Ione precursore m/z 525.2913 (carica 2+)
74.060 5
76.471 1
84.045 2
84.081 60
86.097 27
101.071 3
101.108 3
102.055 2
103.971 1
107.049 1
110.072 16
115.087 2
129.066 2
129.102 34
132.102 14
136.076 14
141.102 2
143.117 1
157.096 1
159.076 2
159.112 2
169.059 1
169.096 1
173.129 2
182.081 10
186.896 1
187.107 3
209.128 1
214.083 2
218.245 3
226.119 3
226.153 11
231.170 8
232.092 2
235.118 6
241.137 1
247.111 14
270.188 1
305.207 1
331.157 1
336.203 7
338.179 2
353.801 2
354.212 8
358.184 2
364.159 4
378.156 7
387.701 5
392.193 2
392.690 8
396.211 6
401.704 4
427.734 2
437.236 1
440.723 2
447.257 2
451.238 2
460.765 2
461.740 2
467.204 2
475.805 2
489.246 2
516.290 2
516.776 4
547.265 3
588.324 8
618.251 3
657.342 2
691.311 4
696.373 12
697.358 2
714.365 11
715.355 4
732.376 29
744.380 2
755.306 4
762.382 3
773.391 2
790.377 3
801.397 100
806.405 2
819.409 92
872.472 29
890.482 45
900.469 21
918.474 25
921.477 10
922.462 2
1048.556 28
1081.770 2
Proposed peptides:
  KPQPHSGSVL | 99%
Modified residues: none; Formula: C46H76N14O14; Intensity explained: 67%; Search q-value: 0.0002; Observed mass: 1048.568 Da; Order taken from the database: P4-H5
Assignments:
ion	m/z
y1	132.102
y2	231.170
y9	921.477
b2	226.153
b3	354.212
b5	588.324
b6 2+	338.179
b7	732.376
b8	819.409
b9	918.474
b2-NH3	209.128
b3-H2O	336.203
b6-H2O	657.342
b7-H2O	714.365
b7-NH3	715.355
b8-H2O	801.397
b9-H2O	900.469
a1	101.108
a9	890.482
precursor-NH3 2+	516.776
internal-SV-CO	159.112
internal-SV-H2O	169.096
internal-SV	187.107
internal-SGS-H2O	214.083
internal-PQ	226.119
internal-SGS	232.092
internal-PH	235.118
internal-SGSV	331.157
internal-PQPHS	547.265
Q-NH3 immonium	84.045
K-NH3 immonium	84.081
L/I immonium	86.097
Q immonium	101.071
H immonium	110.072

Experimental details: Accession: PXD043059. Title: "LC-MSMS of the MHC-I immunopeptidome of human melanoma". The biological material was derived from Homo sapiens. Sample details: extract: MHC class I immunoprecipitated peptides. Undigested sample; no protease applied. Note that the instrument was orbitrap.